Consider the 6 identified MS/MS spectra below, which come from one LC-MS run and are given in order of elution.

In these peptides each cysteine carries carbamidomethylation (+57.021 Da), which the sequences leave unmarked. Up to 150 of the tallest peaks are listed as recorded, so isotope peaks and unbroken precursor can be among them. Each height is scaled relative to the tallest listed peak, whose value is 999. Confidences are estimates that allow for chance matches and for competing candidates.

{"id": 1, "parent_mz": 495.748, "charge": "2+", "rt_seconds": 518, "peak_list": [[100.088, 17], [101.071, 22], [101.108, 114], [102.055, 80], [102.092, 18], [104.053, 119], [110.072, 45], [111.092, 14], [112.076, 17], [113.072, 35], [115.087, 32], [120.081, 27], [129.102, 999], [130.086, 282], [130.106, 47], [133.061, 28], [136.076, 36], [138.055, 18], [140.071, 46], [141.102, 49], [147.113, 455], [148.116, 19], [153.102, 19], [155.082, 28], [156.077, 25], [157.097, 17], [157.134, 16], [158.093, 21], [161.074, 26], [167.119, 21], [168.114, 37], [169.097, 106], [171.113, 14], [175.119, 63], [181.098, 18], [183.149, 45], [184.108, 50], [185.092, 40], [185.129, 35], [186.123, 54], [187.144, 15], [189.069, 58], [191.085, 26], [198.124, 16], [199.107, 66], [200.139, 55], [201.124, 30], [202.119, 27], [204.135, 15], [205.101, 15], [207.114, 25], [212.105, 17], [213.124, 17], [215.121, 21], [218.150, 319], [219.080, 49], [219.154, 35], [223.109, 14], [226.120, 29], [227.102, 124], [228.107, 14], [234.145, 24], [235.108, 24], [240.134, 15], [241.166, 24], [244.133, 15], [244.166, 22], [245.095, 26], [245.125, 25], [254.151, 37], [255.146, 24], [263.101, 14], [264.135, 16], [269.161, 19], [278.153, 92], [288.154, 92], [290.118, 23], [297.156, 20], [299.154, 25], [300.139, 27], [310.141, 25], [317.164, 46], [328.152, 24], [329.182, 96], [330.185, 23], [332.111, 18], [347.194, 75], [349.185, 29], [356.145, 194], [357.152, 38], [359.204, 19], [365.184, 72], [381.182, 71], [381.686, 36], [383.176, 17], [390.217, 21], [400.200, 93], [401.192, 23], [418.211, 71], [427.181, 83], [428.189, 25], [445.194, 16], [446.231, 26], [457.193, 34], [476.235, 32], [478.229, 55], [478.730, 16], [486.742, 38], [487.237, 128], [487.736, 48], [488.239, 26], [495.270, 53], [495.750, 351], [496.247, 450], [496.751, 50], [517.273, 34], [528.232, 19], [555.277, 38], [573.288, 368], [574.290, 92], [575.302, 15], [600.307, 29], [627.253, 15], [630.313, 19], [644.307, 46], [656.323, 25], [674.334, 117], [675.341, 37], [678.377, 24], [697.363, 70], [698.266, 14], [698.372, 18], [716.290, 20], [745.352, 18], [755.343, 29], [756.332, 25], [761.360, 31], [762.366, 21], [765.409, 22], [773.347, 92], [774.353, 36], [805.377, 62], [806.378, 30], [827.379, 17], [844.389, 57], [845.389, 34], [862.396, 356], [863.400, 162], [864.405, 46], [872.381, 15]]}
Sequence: KGMTPEEAK, probability 99%
Mods: none
Share of listed intensity explained: 68%
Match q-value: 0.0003
Residues whose order the peaks leave open: none
Assigned peaks: a1+ 101.108, imm(E) 102.055, imm(M) 104.053, y1-H2O+ 129.102, y1-NH3+ 130.086, y1-H2O+ 13C 130.106, y1+ 147.113, y1+ 13C 148.116, int GM-CO 161.074, b2-H2O+ 168.114, b2-NH3+ 169.097, int TP-CO 171.113, int TP-H2O 181.098, b2+ 186.123, int GM 189.069, int TP 199.107, y2-H2O+ 200.139, y2-NH3+ 201.124, y2+ 218.150, y2+ 13C 219.154, int PE 227.102, int PE 13C 228.107, int GMT 290.118, b3-H2O+ 299.154, b3-NH3+ 300.139, int TPE-H2O 310.141, b3+ 317.164, int TPE 328.152, y3-H2O+ 329.182, y3-H2O+ 13C 330.185, y3+ 347.194, int PEE 356.145, a4+ 390.217, b4-H2O+ 400.200, b4+ 418.211, int PEEA 427.181, int TPEE 457.193, y4+ 476.235, prec-H2O++ 486.742, prec-NH3++ 487.237, prec-NH3++ 13C 487.736, prec-NH3++ 13C2 488.239, prec++ 495.750, y5-H2O+ 555.277, y5+ 573.288, y5+ 13C 574.290, b6+ 644.307, y6-H2O+ 656.323, y6+ 674.334, y6+ 13C 675.341, a7+ 745.352, b7-H2O+ 755.343, b7+ 773.347, b7+ 13C 774.353, y7+ 805.377, y7+ 13C 806.378, b8+ 844.389, b8+ 13C 845.389, y8+ 862.396, y8+ 13C 863.400, y8+ 13C2 864.405

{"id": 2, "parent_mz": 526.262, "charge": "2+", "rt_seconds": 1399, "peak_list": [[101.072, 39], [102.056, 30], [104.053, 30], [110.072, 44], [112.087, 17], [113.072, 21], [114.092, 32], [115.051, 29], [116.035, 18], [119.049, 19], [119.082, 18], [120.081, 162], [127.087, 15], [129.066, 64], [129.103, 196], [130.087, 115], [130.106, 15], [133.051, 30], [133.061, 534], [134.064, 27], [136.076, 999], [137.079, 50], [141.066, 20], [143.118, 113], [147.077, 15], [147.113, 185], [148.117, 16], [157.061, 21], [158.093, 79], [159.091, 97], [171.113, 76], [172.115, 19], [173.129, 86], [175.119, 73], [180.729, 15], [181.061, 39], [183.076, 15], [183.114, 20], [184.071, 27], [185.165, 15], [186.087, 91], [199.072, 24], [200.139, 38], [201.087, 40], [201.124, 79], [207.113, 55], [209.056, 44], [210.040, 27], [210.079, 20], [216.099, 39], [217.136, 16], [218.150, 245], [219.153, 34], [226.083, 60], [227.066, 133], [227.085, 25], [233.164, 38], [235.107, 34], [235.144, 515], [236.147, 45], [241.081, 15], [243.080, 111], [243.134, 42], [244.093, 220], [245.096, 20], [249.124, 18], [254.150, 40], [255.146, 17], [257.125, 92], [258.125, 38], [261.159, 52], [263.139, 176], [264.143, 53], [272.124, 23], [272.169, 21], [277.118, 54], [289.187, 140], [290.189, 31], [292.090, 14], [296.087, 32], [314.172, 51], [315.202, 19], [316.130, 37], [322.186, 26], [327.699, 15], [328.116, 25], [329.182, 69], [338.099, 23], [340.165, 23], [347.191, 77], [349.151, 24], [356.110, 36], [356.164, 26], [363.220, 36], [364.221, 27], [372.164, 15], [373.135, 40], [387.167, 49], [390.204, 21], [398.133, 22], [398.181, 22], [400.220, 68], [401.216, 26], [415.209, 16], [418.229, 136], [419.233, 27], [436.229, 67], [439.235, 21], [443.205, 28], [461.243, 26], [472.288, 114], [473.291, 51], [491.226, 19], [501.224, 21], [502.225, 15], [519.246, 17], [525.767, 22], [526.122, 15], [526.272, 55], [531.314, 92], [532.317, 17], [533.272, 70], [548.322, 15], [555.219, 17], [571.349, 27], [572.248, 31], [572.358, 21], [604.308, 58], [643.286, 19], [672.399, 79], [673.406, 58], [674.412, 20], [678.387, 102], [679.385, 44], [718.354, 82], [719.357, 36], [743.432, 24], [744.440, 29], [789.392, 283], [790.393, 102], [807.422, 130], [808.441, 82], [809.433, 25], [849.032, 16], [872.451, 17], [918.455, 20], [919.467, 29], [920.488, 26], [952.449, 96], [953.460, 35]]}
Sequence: VYANAWEAK, probability 99%
Mods: none
Share of listed intensity explained: 43%
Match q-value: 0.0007
Residues whose order the peaks leave open: none
Assigned peaks: imm(E) 102.056, y1-H2O+ 129.103, y1-NH3+ 130.087, y1-H2O+ 13C 130.106, imm(Y) 136.076, imm(Y) 13C 137.079, y1+ 147.113, y1+ 13C 148.117, imm(W) 159.091, y2-H2O+ 200.139, y2-NH3+ 201.124, y2+ 218.150, y2+ 13C 219.153, a2+ 235.144, a2+ 13C 236.147, int ANA 257.125, b2+ 263.139, b2+ 13C 264.143, y3-H2O+ 329.182, y3+ 347.191, int YAN 349.151, int NAW 372.164, int AWE 387.167, int ANAW 443.205, y4+ 533.272, y5+ 604.308, y6+ 718.354, y6+ 13C 719.357, y7+ 789.392, y7+ 13C 790.393, y8+ 952.449, y8+ 13C 953.460
Likely interfering peptide: DQEFIEAAK, charge 2, m/z 525.76; its peaks: b2+ 244.093, y3+ 289.187, b3+ 373.135, y4+ 418.229, y5+ 531.314, y6+ 678.387, y7+ 807.422

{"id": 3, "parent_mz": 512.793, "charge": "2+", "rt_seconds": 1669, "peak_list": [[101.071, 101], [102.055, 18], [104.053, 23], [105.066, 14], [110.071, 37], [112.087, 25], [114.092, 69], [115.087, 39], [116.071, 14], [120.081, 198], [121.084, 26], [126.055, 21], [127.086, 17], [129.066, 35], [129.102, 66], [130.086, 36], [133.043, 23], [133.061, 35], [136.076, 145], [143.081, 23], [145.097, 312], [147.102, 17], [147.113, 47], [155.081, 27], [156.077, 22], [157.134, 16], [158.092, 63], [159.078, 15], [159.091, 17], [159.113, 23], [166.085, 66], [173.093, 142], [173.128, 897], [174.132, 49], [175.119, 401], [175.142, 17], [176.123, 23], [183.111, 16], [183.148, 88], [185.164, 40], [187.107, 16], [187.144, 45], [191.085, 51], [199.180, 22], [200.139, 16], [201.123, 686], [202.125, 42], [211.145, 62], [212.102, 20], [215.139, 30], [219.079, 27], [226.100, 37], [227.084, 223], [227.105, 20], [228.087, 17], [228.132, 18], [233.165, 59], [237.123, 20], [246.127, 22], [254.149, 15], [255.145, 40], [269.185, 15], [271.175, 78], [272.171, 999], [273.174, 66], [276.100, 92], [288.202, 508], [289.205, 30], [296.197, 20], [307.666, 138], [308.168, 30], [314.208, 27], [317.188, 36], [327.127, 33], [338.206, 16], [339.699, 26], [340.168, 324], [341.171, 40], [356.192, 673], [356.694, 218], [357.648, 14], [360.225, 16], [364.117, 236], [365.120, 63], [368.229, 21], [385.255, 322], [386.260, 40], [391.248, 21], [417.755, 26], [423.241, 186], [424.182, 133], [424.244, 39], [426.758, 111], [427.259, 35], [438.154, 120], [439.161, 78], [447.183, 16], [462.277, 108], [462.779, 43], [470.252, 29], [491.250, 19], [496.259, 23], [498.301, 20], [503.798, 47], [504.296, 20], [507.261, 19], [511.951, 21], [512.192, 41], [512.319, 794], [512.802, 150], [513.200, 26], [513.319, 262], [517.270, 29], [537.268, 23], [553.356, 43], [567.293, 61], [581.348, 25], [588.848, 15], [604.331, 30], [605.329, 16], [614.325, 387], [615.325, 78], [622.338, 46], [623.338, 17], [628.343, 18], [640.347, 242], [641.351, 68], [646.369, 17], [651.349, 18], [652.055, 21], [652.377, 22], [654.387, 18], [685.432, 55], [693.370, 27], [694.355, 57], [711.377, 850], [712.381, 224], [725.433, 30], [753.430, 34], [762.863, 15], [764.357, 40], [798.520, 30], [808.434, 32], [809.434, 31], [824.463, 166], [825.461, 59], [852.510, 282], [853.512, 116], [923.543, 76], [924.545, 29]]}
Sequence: SILPPNDIR, probability 99%
Mods: none
Share of listed intensity explained: 42%
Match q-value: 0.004
Residues whose order the peaks leave open: S1-I2, N6-D7
Assigned peaks: imm(R-NH3) 112.087, y1-NH3+ 158.092, a2+ 173.128, a2+ 13C 174.132, y1+ 175.119, y1+ 13C 176.123, b2-H2O+ 183.111, int LP-CO 183.148, b2+ 201.123, b2+ 13C 202.125, int LP 211.145, int PN 212.102, y2-NH3+ 271.175, y2+ 288.202, y2+ 13C 289.205, b3-H2O+ 296.197, y5++ 307.666, y5++ 13C 308.168, b3+ 314.208, int PND 327.127, y6++ 356.192, y6++ 13C 356.694, int PPND 424.182, y4+ 517.270, int PPNDI 537.268, y5+ 614.325, y5+ 13C 615.325, y6-H2O+ 693.370, y6-NH3+ 694.355, y6+ 711.377, y6+ 13C 712.381, y7+ 824.463, y7+ 13C 825.461

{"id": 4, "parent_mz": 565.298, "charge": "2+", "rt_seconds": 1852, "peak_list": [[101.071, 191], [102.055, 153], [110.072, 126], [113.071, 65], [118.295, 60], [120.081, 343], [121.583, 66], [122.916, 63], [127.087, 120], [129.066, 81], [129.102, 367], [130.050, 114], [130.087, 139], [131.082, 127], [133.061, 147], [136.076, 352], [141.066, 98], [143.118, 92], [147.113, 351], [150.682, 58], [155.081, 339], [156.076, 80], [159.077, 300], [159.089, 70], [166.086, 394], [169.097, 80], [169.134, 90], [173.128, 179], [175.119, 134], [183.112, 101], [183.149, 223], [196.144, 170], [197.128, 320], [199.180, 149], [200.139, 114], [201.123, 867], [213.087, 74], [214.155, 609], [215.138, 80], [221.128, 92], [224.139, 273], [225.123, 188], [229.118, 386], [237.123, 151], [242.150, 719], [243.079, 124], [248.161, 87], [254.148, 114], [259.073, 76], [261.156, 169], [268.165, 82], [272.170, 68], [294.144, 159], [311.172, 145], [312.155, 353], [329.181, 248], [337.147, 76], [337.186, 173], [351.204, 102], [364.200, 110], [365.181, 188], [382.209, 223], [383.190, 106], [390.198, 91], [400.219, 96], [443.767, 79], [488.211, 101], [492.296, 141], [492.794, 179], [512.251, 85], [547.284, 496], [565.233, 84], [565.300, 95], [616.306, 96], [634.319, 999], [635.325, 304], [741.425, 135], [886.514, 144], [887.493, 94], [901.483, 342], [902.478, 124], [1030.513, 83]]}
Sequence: VEGPIPFENK, probability 99%
Mods: none
Share of listed intensity explained: 34%
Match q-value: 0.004
Residues whose order the peaks leave open: G3-P4, P6-F7
Assigned peaks: imm(E) 102.055, imm(F) 120.081, y1-H2O+ 129.102, y1-NH3+ 130.087, y1+ 147.113, a2+ 201.123, b2+ 229.118, y2+ 261.156, int GPI 268.165, b4-H2O+ 365.181, b4+ 383.190, y3+ 390.198, int PFEN 488.211, prec++ 565.300, y5-H2O+ 616.306, y5+ 634.319, y5+ 13C 635.325, y8+ 901.483, y9+ 1030.513

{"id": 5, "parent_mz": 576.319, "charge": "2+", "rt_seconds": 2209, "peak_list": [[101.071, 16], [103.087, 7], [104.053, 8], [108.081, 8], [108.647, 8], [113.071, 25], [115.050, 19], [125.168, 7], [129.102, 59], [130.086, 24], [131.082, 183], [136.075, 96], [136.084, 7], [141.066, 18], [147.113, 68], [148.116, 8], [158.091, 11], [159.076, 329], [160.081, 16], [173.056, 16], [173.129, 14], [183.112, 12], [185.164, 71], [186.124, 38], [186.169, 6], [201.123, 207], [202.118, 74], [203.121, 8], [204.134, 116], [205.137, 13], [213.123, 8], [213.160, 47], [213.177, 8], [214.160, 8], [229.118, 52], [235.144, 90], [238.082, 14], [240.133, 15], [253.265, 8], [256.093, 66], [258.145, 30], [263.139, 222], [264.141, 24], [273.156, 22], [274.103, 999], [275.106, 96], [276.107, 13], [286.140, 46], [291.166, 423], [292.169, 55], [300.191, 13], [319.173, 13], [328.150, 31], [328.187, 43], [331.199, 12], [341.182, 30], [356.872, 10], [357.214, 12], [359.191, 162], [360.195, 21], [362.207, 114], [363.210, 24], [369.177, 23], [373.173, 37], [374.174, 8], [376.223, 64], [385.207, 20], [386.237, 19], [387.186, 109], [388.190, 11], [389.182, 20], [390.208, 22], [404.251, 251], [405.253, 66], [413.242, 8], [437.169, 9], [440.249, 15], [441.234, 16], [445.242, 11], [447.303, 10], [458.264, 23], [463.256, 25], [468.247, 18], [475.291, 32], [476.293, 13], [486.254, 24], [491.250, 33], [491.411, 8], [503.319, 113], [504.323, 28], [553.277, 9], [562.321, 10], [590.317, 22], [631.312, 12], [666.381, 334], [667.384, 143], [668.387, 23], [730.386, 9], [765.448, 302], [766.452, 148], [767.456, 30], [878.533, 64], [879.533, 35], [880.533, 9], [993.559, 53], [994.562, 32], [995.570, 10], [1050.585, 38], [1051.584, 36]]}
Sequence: TGDIVYVISGK, probability 99%
Mods: none
Share of listed intensity explained: 92%
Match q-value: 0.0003
Residues whose order the peaks leave open: none
Assigned peaks: y1-H2O+ 129.102, y1-NH3+ 130.086, a2+ 131.082, imm(Y) 136.075, b2-H2O+ 141.066, y1+ 147.113, y1+ 13C 148.116, b2+ 159.076, b2+ 13C 160.081, int GD 173.056, int IS-CO 173.129, int IS-H2O 183.112, int IV-CO 185.164, y2-H2O+ 186.124, int IV-CO 13C 186.169, int IS 201.123, y2+ 204.134, y2+ 13C 205.137, int IV 213.160, int DI 229.118, int VY-CO 235.144, int ISG-H2O 240.133, b3-H2O+ 256.093, int ISG 258.145, int VY 263.139, int VY 13C 264.141, y3-H2O+ 273.156, b3+ 274.103, b3+ 13C 275.106, b3+ 13C2 276.107, int GDI 286.140, y3+ 291.166, y3+ 13C 292.169, int VIS 300.191, int DIV 328.187, int VISG 357.214, a4+ 359.191, a4+ 13C 360.195, int VYV 362.207, int VYV 13C 363.210, b4-H2O+ 369.177, int IVY 376.223, int GDIV 385.207, y4-H2O+ 386.237, b4+ 387.186, b4+ 13C 388.190, y4+ 404.251, y4+ 13C 405.253, a5+ 458.264, int YVIS 463.256, b5-H2O+ 468.247, int IVYV 475.291, int IVYV 13C 476.293, b5+ 486.254, int DIVY 491.250, y5+ 503.319, y5+ 13C 504.323, b6-H2O+ 631.312, y6+ 666.381, y6+ 13C 667.384, y6+ 13C2 668.387, y7+ 765.448, y7+ 13C 766.452, y7+ 13C2 767.456, y8+ 878.533, y8+ 13C 879.533, y8+ 13C2 880.533, y9+ 993.559, y9+ 13C 994.562, y9+ 13C2 995.570, y10+ 1050.585, y10+ 13C 1051.584

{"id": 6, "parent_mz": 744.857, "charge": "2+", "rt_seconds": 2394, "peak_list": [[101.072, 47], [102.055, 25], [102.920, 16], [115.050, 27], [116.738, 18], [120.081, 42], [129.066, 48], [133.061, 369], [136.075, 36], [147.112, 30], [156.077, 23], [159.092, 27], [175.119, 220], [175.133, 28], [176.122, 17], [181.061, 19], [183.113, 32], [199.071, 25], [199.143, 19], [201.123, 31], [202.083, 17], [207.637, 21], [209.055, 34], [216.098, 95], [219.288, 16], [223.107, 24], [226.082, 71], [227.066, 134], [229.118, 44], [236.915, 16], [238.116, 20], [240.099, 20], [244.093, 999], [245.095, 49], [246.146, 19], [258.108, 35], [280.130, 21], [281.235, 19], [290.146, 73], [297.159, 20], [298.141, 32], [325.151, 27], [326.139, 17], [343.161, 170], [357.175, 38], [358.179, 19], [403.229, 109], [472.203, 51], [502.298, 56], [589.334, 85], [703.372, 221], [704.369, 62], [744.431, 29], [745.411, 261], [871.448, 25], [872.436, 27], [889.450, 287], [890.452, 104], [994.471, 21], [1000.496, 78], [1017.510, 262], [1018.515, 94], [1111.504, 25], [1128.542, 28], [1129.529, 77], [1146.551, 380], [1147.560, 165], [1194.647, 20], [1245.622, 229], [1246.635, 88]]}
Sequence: DQVEQWNSVLDR, probability 99%
Mods: none
Share of listed intensity explained: 75%
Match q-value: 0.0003
Residues whose order the peaks leave open: D1-Q2
Assigned peaks: imm(Q) 101.072, imm(E) 102.055, imm(W) 159.092, y1+ 175.119, y1+ 13C 176.122, int VE-CO 201.123, int NS 202.083, a2+ 216.098, b2-H2O+ 226.082, b2-NH3+ 227.066, int VE 229.118, int EQ-H2O 240.099, b2+ 244.093, b2+ 13C 245.095, int EQ 258.108, y2+ 290.146, b3-H2O+ 325.151, b3+ 343.161, int QVE 357.175, int QVE 13C 358.179, y3+ 403.229, b4+ 472.203, y4+ 502.298, y5+ 589.334, y6+ 703.372, y6+ 13C 704.369, y7-H2O+ 871.448, y7+ 889.450, y7+ 13C 890.452, y8+ 1017.510, y8+ 13C 1018.515, y9-H2O+ 1128.542, y9-NH3+ 1129.529, y9+ 1146.551, y9+ 13C 1147.560, y10+ 1245.622, y10+ 13C 1246.635

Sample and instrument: Enzymatic digestion was performed using trypsin. Fragmentation by HCD; spectra measured on Q Exactive HF.